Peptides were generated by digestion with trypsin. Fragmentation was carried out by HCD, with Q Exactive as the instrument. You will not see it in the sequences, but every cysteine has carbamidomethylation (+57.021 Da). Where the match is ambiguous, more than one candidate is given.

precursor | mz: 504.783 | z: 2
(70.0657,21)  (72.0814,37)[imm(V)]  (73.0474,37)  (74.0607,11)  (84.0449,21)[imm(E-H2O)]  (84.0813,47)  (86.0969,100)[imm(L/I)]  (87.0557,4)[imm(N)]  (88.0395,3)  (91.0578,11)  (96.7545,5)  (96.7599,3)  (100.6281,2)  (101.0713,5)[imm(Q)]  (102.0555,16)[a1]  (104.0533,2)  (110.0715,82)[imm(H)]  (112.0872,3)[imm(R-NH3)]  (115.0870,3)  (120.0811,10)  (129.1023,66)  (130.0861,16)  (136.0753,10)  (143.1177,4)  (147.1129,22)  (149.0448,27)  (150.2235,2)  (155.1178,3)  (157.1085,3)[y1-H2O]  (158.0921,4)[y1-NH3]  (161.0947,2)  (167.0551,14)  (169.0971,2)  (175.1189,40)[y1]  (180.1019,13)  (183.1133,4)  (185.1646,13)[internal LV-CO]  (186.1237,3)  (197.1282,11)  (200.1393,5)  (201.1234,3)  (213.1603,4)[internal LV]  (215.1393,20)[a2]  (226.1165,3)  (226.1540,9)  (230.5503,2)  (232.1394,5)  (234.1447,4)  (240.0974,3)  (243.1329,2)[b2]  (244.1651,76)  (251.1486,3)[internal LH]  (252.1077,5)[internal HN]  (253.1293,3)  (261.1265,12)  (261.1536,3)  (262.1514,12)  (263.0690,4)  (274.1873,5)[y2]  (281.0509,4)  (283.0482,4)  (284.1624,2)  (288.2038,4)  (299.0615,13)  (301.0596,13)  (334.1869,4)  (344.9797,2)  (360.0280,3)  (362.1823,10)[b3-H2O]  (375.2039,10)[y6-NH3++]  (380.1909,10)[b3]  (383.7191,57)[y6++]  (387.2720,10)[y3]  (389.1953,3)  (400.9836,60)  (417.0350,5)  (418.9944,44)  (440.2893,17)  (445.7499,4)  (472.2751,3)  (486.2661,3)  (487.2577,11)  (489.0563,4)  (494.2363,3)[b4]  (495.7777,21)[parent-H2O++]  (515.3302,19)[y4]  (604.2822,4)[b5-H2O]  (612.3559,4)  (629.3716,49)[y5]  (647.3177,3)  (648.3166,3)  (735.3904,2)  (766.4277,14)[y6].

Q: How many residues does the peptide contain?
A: A total of 8 residues.

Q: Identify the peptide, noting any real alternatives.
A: ELHNQLVR (prob. 0.99)

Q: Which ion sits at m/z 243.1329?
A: m/z 243.1329, ion b2, the first 2 residues (EL), charge 1+.

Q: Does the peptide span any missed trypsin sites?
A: Zero missed sites.

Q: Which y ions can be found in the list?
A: y1, y2, y3, y4, y5 and y6.

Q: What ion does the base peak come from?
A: m/z 86.0969 is imm(L/I): the immonium ion of leucine or isoleucine.